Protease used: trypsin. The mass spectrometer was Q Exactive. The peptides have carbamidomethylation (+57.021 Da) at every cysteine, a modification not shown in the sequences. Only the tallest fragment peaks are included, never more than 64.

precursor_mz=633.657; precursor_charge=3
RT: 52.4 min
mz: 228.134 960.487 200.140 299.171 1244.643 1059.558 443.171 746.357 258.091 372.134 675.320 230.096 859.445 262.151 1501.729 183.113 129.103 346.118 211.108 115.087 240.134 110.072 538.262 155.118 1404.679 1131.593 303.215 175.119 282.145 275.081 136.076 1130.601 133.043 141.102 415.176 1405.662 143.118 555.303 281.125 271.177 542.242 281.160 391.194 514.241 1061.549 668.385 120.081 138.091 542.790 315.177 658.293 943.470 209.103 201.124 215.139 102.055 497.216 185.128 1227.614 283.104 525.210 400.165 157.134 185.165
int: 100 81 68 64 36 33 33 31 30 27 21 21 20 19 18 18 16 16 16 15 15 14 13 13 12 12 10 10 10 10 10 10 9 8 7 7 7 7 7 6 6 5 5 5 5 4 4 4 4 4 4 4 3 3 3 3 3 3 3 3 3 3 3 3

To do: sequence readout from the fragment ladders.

Taking the precursor at m/z 633.657 with its charge of 3+, we get a neutral mass of 1897.949 Da.

y-ion ladder, read starting at the C-terminus, from H2O plus a proton (19.018):
y1 175.119: +156.101 = R
y2 262.151: +87.032 = S
y3 391.194: +129.043 = E
y4 538.262: +147.068 = F
y5 675.320: +137.058 = H
y6 746.357: +71.037 = A
y7 859.445: +113.088 = L/I
y8 960.487: +101.042 = T
y9 1059.558: +99.071 = V
y10 1130.601: +71.043 = A
y11 1244.643: +114.042 = N
y12 1404.679: +160.036 = C(+57.02)
y13 1501.729: +97.050 = P
From the final y ion to the whole peptide (MH+): 397.23 = a stretch that the mass alone does not identify

We read the b series from the N-terminus, starting from a proton (1.007):
b2 228.134: +227.127 = a gap that could be A + R, or L/I + N, or Q + V
b3 299.171: +71.037 = A

From b 299.171, y 1501.729 and the neutral mass: 99.06 = V

These singly charged ions give only part of the sequence: [227.127 Da]AVPCNAVTLAHFESR. Mass does not tell L from I, so L stands for either.

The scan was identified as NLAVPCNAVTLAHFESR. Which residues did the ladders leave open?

- NL: calculated 227.127, observed 227.127
The whole peptide comes to 1897.947 Da, against 1897.949 measured.

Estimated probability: 99%
Fragment matches: 228.134 = b_2+; 960.487 = y_8+; 200.140 = a_2+; 299.171 = b_3+; 1244.643 = y_11+; 1059.558 = y_9+; 443.171 = internal-PCNA; 746.357 = y_6+; 258.091 = internal-PC; 372.134 = internal-PCN; 675.320 = y_5+; 230.096 = internal-PC-CO; 859.445 = y_7+; 262.151 = y_2+; 1501.729 = y_13+; 183.113 = internal-VT-H2O; 346.118 = internal-CNA; 211.108 = b_2-NH3+; 110.072 = H immonium; 538.262 = y_4+; 1404.679 = y_12+; 175.119 = y_1+; 282.145 = b_3-NH3+; 275.081 = internal-CN; 1130.601 = y_10+; 133.043 = C(cam) immonium; 271.177 = a_3+; 542.242 = internal-PCNAV; 281.160 = b_3-H2O+; 391.194 = y_3+; 120.081 = F immonium; 658.293 = y_5-NH3+; 943.470 = y_8-NH3+; 209.103 = internal-AH; 201.124 = internal-VT; 215.139 = internal-TL; 102.055 = E immonium; 185.128 = internal-LA; 1227.614 = y_11-NH3+; 157.134 = internal-LA-CO